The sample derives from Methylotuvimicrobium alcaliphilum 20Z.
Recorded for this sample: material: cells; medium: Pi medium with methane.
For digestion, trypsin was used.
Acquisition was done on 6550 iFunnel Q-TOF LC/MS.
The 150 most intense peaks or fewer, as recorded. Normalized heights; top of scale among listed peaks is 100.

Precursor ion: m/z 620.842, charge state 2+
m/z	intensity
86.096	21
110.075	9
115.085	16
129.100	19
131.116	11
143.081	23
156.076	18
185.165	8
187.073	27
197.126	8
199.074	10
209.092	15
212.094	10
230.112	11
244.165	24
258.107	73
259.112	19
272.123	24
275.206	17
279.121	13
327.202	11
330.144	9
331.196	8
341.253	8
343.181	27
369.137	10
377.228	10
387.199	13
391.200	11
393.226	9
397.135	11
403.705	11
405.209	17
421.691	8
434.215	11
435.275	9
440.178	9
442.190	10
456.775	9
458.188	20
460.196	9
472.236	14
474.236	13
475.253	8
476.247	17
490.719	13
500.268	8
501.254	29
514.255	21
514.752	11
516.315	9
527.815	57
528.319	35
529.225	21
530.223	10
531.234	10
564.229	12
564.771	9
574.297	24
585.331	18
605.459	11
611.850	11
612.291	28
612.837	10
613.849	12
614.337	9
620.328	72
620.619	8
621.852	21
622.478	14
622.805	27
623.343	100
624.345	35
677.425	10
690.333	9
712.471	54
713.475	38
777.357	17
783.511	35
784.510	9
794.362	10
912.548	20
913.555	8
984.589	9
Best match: ADAAEAPLLNKK
Posterior probability: 0.99
Elemental formula: C54H93N15O18
Taxon: Methylotuvimicrobium alcaliphilum
Order not fixed by the main ion series: P7-N10
Interpreted peaks:
86.10  imm(L/I)
129.10  y1-H2O
187.07  b2
230.11  a3
258.11  b3
259.11  b3 iso1
272.12  internal AAE
275.21  y2
440.18  b5-H2O
456.78  y8 2+
458.19  b5
527.82  y10 2+
528.32  y10 2+ iso1
529.23  b6
585.33  y11 2+
611.85  p-H2O 2+
712.47  y6
713.48  y6 iso1
783.51  y7
784.51  y7 iso1
912.55  y8
913.56  y8 iso1